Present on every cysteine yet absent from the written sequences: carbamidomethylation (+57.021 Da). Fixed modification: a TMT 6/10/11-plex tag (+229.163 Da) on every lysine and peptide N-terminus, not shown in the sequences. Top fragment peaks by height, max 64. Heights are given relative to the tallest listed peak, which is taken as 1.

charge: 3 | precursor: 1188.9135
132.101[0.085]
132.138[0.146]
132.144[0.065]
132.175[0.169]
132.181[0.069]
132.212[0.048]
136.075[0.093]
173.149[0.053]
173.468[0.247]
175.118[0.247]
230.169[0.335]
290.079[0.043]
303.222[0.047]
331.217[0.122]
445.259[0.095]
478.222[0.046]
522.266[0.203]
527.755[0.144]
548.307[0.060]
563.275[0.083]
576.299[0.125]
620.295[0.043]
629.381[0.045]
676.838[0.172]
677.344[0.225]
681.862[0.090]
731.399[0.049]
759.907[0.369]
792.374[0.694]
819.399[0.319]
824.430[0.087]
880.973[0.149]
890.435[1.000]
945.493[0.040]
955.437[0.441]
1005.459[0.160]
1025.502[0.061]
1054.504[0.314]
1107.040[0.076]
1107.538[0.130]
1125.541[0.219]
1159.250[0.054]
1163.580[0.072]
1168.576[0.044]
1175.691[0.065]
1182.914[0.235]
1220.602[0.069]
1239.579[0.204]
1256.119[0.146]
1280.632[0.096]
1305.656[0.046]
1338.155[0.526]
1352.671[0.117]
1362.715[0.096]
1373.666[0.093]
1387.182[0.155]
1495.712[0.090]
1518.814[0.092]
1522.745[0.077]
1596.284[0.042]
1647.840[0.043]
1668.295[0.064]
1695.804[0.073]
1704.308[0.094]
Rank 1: TNMTDYVANLYCELEGVKDAPAEFAER
How sure: 99%
Theoretical neutral mass: 3563.7318 Da; Explained intensity: 81%; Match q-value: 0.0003; Neutral mass: 3563.719 Da
Peak labels: 136.075 imm(Y), 175.118 y1, 230.169 tag ion, 290.079 internal-CE, 303.222 a1, 331.217 b1, 445.259 b2, 522.266 y4, 548.307 a3, 576.299 b3, 629.381 internal-GVKD, 677.344 b4, 681.862 y10^2, 731.399 y11^2, 759.907 y12^2, 792.374 b5, 819.399 y7, 824.430 y13^2, 880.973 y14^2, 890.435 y8, 945.493 y15^2, 955.437 b6, 1005.459 y9, 1025.502 y16^2, 1054.504 b7, 1107.040 y17^2, 1107.538 b8-18, 1125.541 b8, 1163.580 y18^2, 1182.914 parent-18^3, 1220.602 y19^2, 1239.579 b9, 1256.119 y20^2, 1280.632 b18^2, 1305.656 y21^2, 1338.155 b19^2, 1352.671 b10, 1362.715 y10, 1373.666 b20^2, 1387.182 y22^2, 1518.814 y12, 1647.840 y13, 1695.804 b26^2

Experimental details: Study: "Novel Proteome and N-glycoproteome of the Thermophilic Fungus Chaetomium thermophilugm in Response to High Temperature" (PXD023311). The biological source of the sample is Thermochaetoides thermophila. Proteins were subjected to digestion with trypsin. The instrument in this experiment was Q Exactive Plus; ions were fragmented by HCD.